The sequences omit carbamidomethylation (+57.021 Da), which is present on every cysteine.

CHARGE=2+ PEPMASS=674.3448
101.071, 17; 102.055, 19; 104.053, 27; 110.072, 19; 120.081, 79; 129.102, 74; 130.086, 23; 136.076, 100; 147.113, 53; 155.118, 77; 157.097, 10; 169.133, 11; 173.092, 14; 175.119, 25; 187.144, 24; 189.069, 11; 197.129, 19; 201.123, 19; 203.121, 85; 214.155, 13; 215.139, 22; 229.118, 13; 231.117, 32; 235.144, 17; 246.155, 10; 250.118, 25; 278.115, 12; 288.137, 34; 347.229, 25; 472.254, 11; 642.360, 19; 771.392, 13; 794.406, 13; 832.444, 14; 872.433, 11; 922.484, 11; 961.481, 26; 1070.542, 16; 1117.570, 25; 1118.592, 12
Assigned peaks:
- 101.071: imm. Q
- 102.055: imm. E
- 104.053: imm. M
- 129.102: y1-H2O
- 130.086: y1-NH3
- 147.113: y1
- 203.121: a2
- 231.117: b2
- 288.137: b3
- 347.229: y3
- 832.444: y7
- 961.481: y8
- 1117.570: y10
ID: VMGVEEDQISIK
Posterior probability: 99%
Chemical formula: C57H98N14O21S; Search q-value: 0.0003; Measured neutral mass: 1346.675 Da

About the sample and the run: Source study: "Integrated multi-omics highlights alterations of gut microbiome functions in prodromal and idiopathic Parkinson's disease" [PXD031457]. Sample conditions: organism: human gut metagenome; material: feces. Proteolysis: trypsin. Source instrument: Q Exactive HF.